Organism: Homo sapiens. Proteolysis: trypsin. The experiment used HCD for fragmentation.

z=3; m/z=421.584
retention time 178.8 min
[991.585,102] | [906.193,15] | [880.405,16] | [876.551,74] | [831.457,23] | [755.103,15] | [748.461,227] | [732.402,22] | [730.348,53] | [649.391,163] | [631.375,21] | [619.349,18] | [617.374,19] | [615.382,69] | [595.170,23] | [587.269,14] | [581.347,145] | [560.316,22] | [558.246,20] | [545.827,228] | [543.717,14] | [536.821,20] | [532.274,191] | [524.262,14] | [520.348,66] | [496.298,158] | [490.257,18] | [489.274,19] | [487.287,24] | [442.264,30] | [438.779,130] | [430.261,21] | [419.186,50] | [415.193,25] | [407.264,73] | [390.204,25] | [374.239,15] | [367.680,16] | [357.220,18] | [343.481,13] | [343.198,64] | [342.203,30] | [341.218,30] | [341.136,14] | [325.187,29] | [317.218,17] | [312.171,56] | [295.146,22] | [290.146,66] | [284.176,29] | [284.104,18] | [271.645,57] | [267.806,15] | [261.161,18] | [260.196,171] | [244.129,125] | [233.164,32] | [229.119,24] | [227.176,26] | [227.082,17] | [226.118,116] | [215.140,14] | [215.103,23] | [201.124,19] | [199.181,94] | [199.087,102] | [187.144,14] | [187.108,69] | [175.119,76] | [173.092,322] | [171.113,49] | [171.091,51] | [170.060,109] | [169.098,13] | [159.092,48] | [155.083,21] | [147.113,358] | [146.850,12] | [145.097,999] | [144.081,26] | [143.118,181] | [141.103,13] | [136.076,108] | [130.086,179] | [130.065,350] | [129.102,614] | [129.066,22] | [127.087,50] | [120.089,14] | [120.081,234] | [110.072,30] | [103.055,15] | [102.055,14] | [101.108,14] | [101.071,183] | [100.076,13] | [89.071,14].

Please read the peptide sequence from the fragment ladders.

Neutral precursor mass: 1261.730 Da, from m/z 421.584 at charge 3+.

Take water plus a proton (19.018) as the start and read the y series from the C-terminus:
y1 147.113: +128.095 = K
y2 260.196: +113.083 = L/I
y3 407.264: +147.068 = F
y4 520.348: +113.084 = L/I
y5 649.391: +129.043 = E
y6 748.461: +99.070 = V
y7 876.551: +128.090 = K
y8 991.585: +115.034 = D
Remainder from the last y ion to MH+: 271.15 = a stretch of undetermined residues

Reading, N- to C-terminus: (271.15 Da)DKVELFLK (unresolved stretches are given as masses). Leu and Ile weigh the same, so both are written L.

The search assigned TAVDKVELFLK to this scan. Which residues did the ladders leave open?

271.15: TAV, 271.153 by calculation
The whole peptide comes to 1261.728 Da, against 1261.730 measured.

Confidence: 0.99
Matched peaks: 101.11 [immonium K]; 102.06 [immonium E]; 120.08 [immonium F]; 129.10 [y1-H2O]; 130.09 [y1-NH3]; 143.12 [int. AV-CO]; 145.10 [a2]; 147.11 [y1]; 155.08 [b2-H2O]; 171.11 [int. AV]; 173.09 [b2]; 187.11 [int. VD-CO]; 201.12 [int. VE-CO]; 215.10 [int. VD]; 229.12 [int. VE]; 233.16 [int. LF-CO]; 244.13 [int. DK]; 260.20 [y2]; 261.16 [int. LF]; 342.20 [int. VEL]; 343.20 [int. VDK]; 390.20 [int. ELF]; 407.26 [y3]; 430.26 [y7-NH3²⁺]; 438.78 [y7²⁺]; 442.26 [int. VDKV]; 487.29 [y8-H2O²⁺]; 496.30 [y8²⁺]; 520.35 [y4]; 536.82 [y9-H2O²⁺]; 545.83 [y9²⁺]; 581.35 [y10²⁺]; 631.38 [y5-H2O]; 649.39 [y5]; 748.46 [y6]; 876.55 [y7]; 991.59 [y8]